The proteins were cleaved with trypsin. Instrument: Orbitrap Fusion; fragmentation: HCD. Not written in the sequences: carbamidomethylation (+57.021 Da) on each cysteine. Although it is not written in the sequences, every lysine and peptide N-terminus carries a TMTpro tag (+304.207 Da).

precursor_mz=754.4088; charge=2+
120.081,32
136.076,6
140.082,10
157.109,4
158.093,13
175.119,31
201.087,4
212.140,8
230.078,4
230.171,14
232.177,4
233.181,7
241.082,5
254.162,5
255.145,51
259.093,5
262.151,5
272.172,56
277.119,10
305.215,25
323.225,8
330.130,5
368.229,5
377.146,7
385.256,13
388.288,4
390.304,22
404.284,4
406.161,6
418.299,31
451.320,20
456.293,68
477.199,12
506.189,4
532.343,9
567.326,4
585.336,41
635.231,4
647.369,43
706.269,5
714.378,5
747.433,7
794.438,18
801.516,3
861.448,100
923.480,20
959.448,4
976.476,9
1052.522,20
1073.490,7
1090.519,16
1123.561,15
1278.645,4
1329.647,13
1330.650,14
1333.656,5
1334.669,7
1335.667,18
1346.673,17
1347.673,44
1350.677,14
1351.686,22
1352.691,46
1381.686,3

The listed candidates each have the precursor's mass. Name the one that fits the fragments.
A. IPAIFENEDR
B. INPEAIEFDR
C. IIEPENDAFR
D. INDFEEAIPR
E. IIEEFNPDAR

It is D, INDFEEAIPR. b and y ions with a match: 3 for A, 5 for B, 3 for C, 16 for D and 3 for E.

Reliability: 99%
Assignments: 120.08 imm(F), 157.11 y1-H2O, 158.09 y1-NH3, 175.12 y1, 201.09 internal EA, 230.08 internal ND, 241.08 internal EE-H2O, 254.16 y2-H2O, 255.15 y2-NH3, 259.09 internal EE, 272.17 y2, 277.12 internal FE, 305.22 cleaved tag, 330.13 internal EEA, 368.23 y3-NH3, 377.15 internal NDF, 385.26 y3, 390.30 a1, 406.16 internal FEE, 418.30 b1, 456.29 y4, 477.20 internal FEEA, 506.19 internal NDFE, 532.34 b2, 567.33 y5-H2O, 585.34 y5, 647.37 b3, 714.38 y6, 794.44 b4, 861.45 y7, 923.48 b5, 959.45 y8-NH3, 976.48 y8, 1052.52 b6, 1073.49 y9-NH3, 1090.52 y9, 1123.56 b7